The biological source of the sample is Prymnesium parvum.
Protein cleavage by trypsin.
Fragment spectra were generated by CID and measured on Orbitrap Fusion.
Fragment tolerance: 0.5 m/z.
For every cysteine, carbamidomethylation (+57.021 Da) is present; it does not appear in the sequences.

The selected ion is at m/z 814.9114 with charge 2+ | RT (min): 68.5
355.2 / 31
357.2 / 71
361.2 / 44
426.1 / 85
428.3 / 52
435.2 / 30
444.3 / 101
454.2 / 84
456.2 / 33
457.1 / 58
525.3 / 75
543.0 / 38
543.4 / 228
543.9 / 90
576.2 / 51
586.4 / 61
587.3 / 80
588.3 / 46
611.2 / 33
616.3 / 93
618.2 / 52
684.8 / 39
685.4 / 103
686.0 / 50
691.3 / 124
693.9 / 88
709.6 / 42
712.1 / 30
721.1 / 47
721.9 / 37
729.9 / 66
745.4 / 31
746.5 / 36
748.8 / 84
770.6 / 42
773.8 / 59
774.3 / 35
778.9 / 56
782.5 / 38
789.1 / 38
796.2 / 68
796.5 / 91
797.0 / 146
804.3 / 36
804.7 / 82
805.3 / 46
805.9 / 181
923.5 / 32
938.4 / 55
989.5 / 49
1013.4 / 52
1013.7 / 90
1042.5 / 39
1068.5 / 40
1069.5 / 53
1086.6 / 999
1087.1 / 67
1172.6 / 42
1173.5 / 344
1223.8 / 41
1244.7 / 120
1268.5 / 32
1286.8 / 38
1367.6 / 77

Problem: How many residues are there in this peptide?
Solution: 17 residues.

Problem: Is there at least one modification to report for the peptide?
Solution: None to report.

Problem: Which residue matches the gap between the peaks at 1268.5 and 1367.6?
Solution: That is a gap of 99.1, so it matches valine (V) (residue mass 99.1).

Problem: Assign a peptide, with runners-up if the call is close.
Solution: GLVDASPGQLDSGAVSR (prob. 0.99)

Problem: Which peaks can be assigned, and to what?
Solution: 361.2: y3 +VSR; 576.2: y6 +SGA; 691.3: y7 +D; 804.7: y8 +L; 989.5: y10 +GQ; 1086.6: y11 +P; 543.9: y11++; 1173.5: y12 +S; 587.3: y12++; 1244.7: y13 +A; 729.9: y15++ +VD; 456.2: b5; 543.4: b6 +S; 938.4: b10; 1268.5: b14; 1367.6: b15 +V; 1068.5: y11-H2O; 1069.5: y11-NH3; 525.3: b6-H2O; 357.2: a4; 428.3: a5; 805.9: p-H2O++

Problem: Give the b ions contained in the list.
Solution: b5, b6, b10, b14 and b15.

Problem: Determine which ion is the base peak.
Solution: That's y11 at m/z 1086.6, in other words the last 11 residues (PGQLDSGAVSR), charge 1+.

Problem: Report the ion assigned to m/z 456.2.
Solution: The peak at m/z 456.2 is the ion b5, which here means the first 5 residues (GLVDA), charge 1+.

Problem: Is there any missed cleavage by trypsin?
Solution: No missed cleavages.